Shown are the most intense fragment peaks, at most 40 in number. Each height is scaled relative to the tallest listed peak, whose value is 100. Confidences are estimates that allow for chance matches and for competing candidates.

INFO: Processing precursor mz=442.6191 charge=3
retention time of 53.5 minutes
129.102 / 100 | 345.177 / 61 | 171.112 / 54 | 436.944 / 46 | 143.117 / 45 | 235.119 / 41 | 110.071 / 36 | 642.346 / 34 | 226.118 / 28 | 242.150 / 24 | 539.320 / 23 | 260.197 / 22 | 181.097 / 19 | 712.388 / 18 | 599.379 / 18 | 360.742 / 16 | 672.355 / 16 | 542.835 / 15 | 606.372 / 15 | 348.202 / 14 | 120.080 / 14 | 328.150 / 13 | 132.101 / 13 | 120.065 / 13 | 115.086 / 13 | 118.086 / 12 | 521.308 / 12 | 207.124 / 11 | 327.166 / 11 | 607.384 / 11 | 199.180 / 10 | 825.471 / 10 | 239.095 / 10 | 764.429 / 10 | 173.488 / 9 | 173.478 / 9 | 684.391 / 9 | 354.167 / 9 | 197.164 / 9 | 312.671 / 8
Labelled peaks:
- 132.101: y(1)
- 260.197: y(2)
- 360.742: y(6)(2+)
- 542.835: y(9)(2+)
- 599.379: y(10)(2+)
- 606.372: b(5)
- 436.944: parent-NH3(3+)
- 348.202: int(PHI)
- 110.071: H immonium
Likeliest peptide: KLLNHPHIIKL [99%]
Precursor mass error: +0.9 ppm | Explained intensity: 23% | Observed mass: 1324.835 Da
Apparently also in the isolation window: GLAPTVPQT/2 at m/z 442.25, with y(1) 120.065, b(2) 171.112, b(3) 242.150, y(3) 345.177, b(6) 539.320, y(6) 642.346, b(8) 764.429

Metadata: The sample was sourced from Homo sapiens. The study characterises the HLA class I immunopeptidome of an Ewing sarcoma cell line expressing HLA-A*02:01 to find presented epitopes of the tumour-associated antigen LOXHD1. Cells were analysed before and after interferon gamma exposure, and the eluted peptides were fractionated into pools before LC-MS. The sample: run type: fraction series; strain: SK-N-MC expressing HLA-A*02:01; material: cells; health: Ewing sarcoma; treatment: interferon gamma; dose: 100 IU/mL; time: 24 h; extract: HLA class I peptides (bb7.2 immunoprecipitation); fraction: 2. No protease was used to prepare these peptides. The measurements used Orbitrap Fusion as the mass spectrometer and HCD for fragmentation.